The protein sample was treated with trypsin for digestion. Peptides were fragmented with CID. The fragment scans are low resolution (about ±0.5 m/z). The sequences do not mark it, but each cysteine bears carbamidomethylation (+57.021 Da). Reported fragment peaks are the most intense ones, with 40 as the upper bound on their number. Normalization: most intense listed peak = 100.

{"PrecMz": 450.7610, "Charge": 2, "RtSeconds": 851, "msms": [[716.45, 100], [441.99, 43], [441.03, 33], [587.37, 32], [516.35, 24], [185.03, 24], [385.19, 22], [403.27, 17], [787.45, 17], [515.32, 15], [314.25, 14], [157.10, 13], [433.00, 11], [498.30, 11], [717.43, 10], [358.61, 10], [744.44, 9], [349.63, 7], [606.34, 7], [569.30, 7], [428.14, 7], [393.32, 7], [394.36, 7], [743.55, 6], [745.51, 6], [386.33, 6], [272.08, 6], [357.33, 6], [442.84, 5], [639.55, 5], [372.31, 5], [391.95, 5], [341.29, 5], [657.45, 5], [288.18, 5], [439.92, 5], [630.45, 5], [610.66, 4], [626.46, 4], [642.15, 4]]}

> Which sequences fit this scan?
  IAEAIQQK 98%

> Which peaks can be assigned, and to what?
* 403.27 = y3
* 516.35 = y4
* 587.37 = y5
* 716.45 = y6
* 358.61 = y6++
* 787.45 = y7
* 185.03 = b2
* 314.25 = b3
* 498.30 = b5
* 626.46 = b6
* 157.10 = a2
* 357.33 = a4
* 385.19 = b4 or y3-H2O
* 441.99 = prec-H2O++
* 717.43 = y6 13C

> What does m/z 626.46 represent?
The peak at m/z 626.46 is b6: the first 6 residues (IAEAIQ), charge 1+.

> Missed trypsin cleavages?
There are none.

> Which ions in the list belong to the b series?
b2, b3, b5 and b6.